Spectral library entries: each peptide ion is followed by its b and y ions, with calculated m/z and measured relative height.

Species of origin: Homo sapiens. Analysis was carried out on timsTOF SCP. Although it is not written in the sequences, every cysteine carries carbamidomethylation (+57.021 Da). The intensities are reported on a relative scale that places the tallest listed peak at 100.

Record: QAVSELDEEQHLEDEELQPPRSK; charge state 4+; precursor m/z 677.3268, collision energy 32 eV
- [292.6794] 100 y(5)++
- [299.1714] 33 b(3)+
- [487.2987] 32 y(4)+
- [515.2460] 56 b(5)+
- [584.3515] 76 y(5)+
- [664.3281] 62 y(11)++
- [712.4100] 44 y(6)+
- [720.8701] 53 y(12)++
- [743.3570] 40 b(7)+
- [825.4941] 47 y(7)+
- [876.8816] 53 b(15)++
- [941.4029] 44 b(16)++
- [982.4714] 21 y(16)++
- [1039.9849] 48 y(17)++
- [1096.5270] 48 y(18)++
- [1204.5642] 41 y(20)++

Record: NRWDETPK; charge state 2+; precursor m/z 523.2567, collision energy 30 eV
- [244.1656] 94 y(2)+
- [271.1513] 64 b(2)+
- [345.2133] 55 y(3)+
- [457.2306] 31 b(3)+
- [474.2558] 56 y(4)+
- [572.2576] 59 b(4)+
- [589.2828] 26 y(5)+
- [701.3002] 62 b(5)+
- [775.3621] 20 y(6)+
- [802.3478] 100 b(6)+
- [899.4006] 27 b(7)+

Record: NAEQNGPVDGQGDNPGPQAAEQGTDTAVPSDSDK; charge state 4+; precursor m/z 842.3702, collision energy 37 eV
- [324.6454] 80 y(6)++
- [460.2220] 49 y(9)++
- [464.1987] 46 y(4)+
- [557.2314] 100 b(5)+
- [648.2835] 56 y(6)+
- [747.3519] 85 y(7)+
- [810.3741] 56 b(8)+
- [818.3890] 86 y(8)+
- [919.4367] 16 y(9)+
- [985.9505] 68 y(20)++
- [1135.5114] 14 y(11)+

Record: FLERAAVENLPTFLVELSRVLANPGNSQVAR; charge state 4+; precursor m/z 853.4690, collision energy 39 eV
- [394.2267] 34 b(7)++
- [414.7198] 100 y(8)++
- [458.7480] 39 b(8)++
- [471.7412] 52 y(9)++
- [507.2598] 48 y(10)++
- [515.7695] 10 b(9)++
- [560.3151] 15 y(5)+
- [572.3115] 59 b(10)++
- [620.8379] 25 b(11)++
- [674.3580] 43 y(6)+
- [688.3777] 32 b(6)+
- [731.3795] 18 y(7)+
- [734.9026] 44 y(14)++
- [787.4461] 27 b(7)+
- [801.4379] 40 b(14)++
- [828.4323] 26 y(8)+
- [855.9659] 10 y(16)++
- [905.5001] 41 y(17)++
- [915.4935] 80 b(16)++
- [916.4887] 23 b(8)+
- [942.4752] 49 y(9)+
- [1013.5123] 33 y(10)+
- [1030.5316] 25 b(9)+
- [1035.5764] 53 y(19)++
- [1134.6266] 54 y(21)++
- [1143.6157] 50 b(10)+
- [1199.6783] 26 b(21)++
- [1248.1901] 4 y(23)++

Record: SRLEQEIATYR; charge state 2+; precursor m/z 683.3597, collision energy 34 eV
- [338.1823] 29 y(2)+
- [357.2245] 61 b(3)+
- [439.2299] 57 y(3)+
- [486.2671] 94 b(4)+
- [510.2671] 54 y(4)+
- [623.3511] 73 y(5)+
- [743.3682] 68 b(6)+
- [752.3937] 66 y(6)+
- [880.4523] 39 y(7)+
- [927.4894] 7 b(8)+
- [1009.4949] 67 y(8)+
- [1122.5790] 100 y(9)+

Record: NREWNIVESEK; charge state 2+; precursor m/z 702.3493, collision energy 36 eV
- [271.1513] 28 b(2)+
- [363.1874] 38 y(3)+
- [400.1939] 42 b(3)+
- [492.2300] 49 y(4)+
- [700.3162] 18 b(5)+
- [704.3825] 100 y(6)+
- [813.4002] 31 b(6)+
- [912.4686] 36 b(7)+
- [1041.5112] 41 b(8)+
- [1128.5432] 34 b(9)+

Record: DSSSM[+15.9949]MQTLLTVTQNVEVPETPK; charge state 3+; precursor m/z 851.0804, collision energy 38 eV
- [506.7691] 100 y(9)++
- [571.3086] 57 y(5)+
- [621.3223] 60 y(11)++
- [670.3770] 65 y(6)+
- [783.2648] 79 b(7)+
- [799.4196] 52 y(7)+
- [884.3124] 30 b(8)+
- [898.4880] 43 y(8)+
- [1140.5895] 15 y(10)+

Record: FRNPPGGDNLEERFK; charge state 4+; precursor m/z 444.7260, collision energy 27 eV
- [294.1812] 64 y(2)+
- [304.1768] 45 b(2)+
- [418.2197] 27 b(3)+
- [515.2725] 68 b(4)+
- [525.7643] 5 y(8)++
- [579.3250] 14 y(4)+
- [631.3122] 71 y(11)++
- [708.3675] 100 y(5)+
- [821.4516] 59 y(6)+
- [841.3951] 47 b(8)+
- [935.4945] 45 y(7)+

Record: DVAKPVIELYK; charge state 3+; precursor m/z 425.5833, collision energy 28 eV
- [310.1761] 39 y(2)+
- [423.2602] 68 y(3)+
- [431.2577] 100 y(7)++
- [511.2875] 43 b(5)+
- [552.3028] 65 y(4)+
- [610.3559] 98 b(6)+
- [665.3868] 69 y(5)+
- [723.4399] 70 b(7)+
- [764.4553] 46 y(6)+
- [861.5081] 40 y(7)+